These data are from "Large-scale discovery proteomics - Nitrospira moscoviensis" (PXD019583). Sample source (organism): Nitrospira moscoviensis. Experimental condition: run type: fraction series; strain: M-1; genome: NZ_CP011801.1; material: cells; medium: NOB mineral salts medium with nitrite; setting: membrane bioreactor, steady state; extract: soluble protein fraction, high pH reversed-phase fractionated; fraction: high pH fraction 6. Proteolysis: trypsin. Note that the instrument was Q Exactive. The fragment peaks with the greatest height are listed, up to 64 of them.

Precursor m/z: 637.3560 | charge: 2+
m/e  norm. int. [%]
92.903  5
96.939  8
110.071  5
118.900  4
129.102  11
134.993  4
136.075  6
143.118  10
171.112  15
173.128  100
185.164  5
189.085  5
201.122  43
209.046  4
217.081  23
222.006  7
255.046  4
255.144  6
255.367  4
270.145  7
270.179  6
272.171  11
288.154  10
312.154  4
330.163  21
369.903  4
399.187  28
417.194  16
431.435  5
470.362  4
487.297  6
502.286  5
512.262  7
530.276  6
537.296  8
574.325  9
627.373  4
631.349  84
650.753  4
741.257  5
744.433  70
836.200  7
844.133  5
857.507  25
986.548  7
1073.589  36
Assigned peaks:
  272.171 y(2)
  487.297 y(4)
  574.325 y(5)
  631.349 y(6)
  744.433 y(7)
  857.507 y(8)
  986.548 y(9)
  1073.589 y(10)
  537.296 y(10)^2
  201.122 b(2)
  288.154 b(3)
  417.194 b(4)
  530.276 b(5)
  255.144 y(2)-NH3
  270.145 b(3)-H2O
  399.187 b(4)-H2O
  512.262 b(5)-H2O
  173.128 a(2)
  502.286 a(5)
  143.118 int LG-CO
  171.112 int LG
  189.085 int SE-CO
  217.081 int SE
  312.154 int ISE-H2O
  330.163 int ISE
ID: SISEILGSSKPR
Chance of being right: 0.99
Molecular formula: C54H96N16O19 | Mass error: -5.0 ppm | Explained intensity: 83% | Backbone bonds with an ion: 8 of 11 | Protein: Uncharacterized protein (NITMOv2_1254, A0A0K2GAQ2) | Protein's organism: Nitrospira moscoviensis | Precursor neutral mass: 1272.697 Da